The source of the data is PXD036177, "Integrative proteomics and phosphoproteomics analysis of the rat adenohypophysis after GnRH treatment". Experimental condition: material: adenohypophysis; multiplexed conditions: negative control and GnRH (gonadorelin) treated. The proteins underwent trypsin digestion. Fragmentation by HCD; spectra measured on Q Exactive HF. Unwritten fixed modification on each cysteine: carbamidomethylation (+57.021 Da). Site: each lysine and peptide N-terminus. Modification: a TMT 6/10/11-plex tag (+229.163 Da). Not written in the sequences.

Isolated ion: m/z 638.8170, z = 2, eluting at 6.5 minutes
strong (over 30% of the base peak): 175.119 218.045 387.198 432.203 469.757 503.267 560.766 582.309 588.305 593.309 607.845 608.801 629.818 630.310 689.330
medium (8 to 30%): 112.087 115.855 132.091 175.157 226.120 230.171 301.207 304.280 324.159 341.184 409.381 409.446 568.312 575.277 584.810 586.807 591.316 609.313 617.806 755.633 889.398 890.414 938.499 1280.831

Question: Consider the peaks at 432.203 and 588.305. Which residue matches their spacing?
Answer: The interval measures 156.102 and matches arginine (R), residue mass 156.101.

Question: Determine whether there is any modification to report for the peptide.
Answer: Nope.

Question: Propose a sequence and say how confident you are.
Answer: ASDADRPCR [firm]

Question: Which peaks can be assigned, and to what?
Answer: y1 = 175.119, y3 = 432.203, y4 = 588.305, y7 = 889.398, b1 = 301.207, b3 = 503.267, b5 = 689.330, precursor-H2O(2+) = 629.818, precursor-NH3(2+) = 630.310, immonium R-NH3 = 112.087, whole tag = 230.171

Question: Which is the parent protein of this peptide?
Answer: mRNA m(6)A methyltransferase (Mettl3, Q4V8G6), residues 287 to 295.

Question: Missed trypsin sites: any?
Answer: None.

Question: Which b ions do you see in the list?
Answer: b1, b3 and b5.